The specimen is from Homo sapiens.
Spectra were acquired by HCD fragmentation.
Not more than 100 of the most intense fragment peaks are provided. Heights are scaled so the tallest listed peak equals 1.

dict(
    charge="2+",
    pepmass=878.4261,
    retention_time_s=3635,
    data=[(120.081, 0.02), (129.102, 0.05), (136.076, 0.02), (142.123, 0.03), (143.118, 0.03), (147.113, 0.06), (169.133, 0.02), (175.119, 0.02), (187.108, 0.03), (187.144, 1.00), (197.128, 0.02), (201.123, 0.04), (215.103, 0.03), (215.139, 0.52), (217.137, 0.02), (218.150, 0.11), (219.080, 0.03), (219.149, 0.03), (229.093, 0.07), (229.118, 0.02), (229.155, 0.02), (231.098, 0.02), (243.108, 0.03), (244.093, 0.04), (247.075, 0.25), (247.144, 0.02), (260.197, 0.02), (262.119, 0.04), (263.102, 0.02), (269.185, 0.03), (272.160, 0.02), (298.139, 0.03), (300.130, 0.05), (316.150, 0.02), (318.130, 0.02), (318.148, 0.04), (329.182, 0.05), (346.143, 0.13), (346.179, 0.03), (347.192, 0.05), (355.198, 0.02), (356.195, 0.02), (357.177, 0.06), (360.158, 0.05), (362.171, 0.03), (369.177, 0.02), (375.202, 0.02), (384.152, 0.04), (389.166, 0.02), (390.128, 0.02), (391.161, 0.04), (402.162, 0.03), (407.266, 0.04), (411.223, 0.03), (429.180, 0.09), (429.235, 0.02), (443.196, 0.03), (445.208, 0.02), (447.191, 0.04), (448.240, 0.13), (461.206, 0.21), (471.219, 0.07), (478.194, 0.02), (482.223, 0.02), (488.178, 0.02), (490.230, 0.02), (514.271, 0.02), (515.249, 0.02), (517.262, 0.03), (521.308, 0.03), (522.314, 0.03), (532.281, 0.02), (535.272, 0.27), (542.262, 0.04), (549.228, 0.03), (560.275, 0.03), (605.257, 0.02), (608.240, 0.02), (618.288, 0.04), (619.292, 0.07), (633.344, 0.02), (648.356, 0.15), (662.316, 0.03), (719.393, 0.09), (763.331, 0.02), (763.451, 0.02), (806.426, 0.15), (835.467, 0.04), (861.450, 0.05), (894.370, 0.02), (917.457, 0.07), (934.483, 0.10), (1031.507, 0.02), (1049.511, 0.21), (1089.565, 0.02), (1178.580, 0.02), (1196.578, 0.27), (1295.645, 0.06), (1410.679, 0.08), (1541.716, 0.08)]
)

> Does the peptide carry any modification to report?
No reportable modification.

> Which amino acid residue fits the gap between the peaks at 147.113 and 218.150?
The residue matching the gap of 71.037 is alanine (A), residue mass 71.037.

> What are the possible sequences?
#1 TIMDVFDQSALSTEAK [firm]

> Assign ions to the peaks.
120.081 imm(F), 129.102 y1-18, 147.113 y1, 187.108 int. DV-28, 187.144 a2, 197.128 b2-18, 201.123 y2-17, 215.103 int. DV, 215.139 b2, 218.150 y2, 219.080 int. MD-28, 219.149 int. VF-28, 231.098 int. TE, 244.093 int. DQ, 247.075 int. MD, 247.144 int. VF, 263.102 int. FD, 272.160 int. SAL, 318.130 int. STE, 329.182 y3-18, 346.143 int. MDV, 346.179 b3, 347.192 y3, 360.158 int. IMD, 362.171 int. DVF, 389.166 int. STEA, 391.161 int. FDQ, 402.162 int. DQSA, 443.196 b4-18, 448.240 y4, 461.206 b4, 478.194 int. FDQS, 490.230 int. VFDQ, 517.262 y5-18, 532.281 a5, 535.272 y5, 542.262 b5-18, 560.275 b5, 648.356 y6, 719.393 y7, 806.426 y8, 917.457 y9-17, 934.483 y9, 1031.507 y10-18, 1049.511 y10, 1196.578 y11, 1295.645 y12, 1410.679 y13, 1541.716 y14

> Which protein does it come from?
Maspardin (SPG21, Q9NZD8), residues 220 to 235.

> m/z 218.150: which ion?
m/z: 218.150 | Ion: y2 | Description: the last 2 residues (AK), charge 1+